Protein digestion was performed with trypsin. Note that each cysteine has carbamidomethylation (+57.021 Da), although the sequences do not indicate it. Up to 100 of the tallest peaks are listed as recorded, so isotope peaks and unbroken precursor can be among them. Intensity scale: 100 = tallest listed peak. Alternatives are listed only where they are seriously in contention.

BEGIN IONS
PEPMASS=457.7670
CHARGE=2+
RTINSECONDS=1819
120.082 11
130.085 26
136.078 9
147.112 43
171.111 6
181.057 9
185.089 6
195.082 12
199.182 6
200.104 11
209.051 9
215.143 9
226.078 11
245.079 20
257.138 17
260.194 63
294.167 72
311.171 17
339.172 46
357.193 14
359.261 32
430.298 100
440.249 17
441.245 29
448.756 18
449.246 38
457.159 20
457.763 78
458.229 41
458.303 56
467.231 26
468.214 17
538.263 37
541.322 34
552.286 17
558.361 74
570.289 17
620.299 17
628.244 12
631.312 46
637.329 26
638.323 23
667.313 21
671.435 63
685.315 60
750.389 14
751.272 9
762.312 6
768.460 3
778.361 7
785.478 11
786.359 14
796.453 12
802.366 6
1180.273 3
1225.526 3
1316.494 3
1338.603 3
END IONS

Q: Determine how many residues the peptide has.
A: Length: 8 residues.

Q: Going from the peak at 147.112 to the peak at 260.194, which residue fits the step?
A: The difference is 113.082, which corresponds to leucine or isoleucine (L/I), residue mass 113.084.

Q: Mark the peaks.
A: 130.085 y1-NH3; 147.112 y1; 171.111 AV internal; 226.078 b2-H2O; 260.194 y2; 359.261 y3; 430.298 y4; 448.756 p-H2O++; 449.246 p-NH3++; 457.763 p++; 538.263 b5-H2O; 541.322 y5-NH3; 558.361 y5; 637.329 b6-H2O; 671.435 y6; 768.460 y7-NH3; 785.478 y7

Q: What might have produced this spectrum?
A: ENLQAVLK
Assignment confidence: near certain, 99%
Could also be: none

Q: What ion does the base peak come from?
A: The ion observed at m/z 430.298 is y4. It represents the last 4 residues (AVLK), charge 1+.

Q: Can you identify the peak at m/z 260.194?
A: m/z 260.194: y2, the last 2 residues (LK), charge 1+.

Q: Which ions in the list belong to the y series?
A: y1, y2, y3, y4, y5, y6 and y7.

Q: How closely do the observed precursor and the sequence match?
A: The computed m/z is 457.7689; the error is therefore -4.2 ppm.